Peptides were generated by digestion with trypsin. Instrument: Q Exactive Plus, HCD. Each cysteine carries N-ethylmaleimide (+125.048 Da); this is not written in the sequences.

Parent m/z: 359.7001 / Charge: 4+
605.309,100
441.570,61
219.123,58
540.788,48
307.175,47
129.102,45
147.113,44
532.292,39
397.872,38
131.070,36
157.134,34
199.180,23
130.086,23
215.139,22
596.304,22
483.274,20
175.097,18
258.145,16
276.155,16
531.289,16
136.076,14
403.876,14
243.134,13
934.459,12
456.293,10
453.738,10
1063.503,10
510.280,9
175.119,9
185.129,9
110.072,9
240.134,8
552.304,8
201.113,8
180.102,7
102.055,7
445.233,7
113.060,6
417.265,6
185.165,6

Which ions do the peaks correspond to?
y9 2+ 605.31
y10 3+ 441.57
y8 2+ 540.79
y1-H2O 129.10
y1 147.11
a2 199.18
y1-NH3 130.09
IE-CO internal 215.14
y9-H2O 2+ 596.30
y7 2+ 483.27
y2-H2O 258.15
y2 276.16
imm. Y 136.08
y9 3+ 403.88
IE internal 243.13
y4 552.30
imm. E 102.06

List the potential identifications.
IIEDRKEYIEK
P(correct): 99%

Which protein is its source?
Eukaryotic translation initiation factor 3 subunit A (eIF3a, Q9VN25), residues 577 to 587.

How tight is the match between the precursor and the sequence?
We calculate m/z 359.7002, so the error is -0.4 ppm.

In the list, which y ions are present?
y1, y2, y4, y7, y8, y9 and y10.

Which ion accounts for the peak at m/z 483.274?
At m/z 483.274 the ion is y7 2+, which denotes the last 7 residues (RKEYIEK), charge 2+.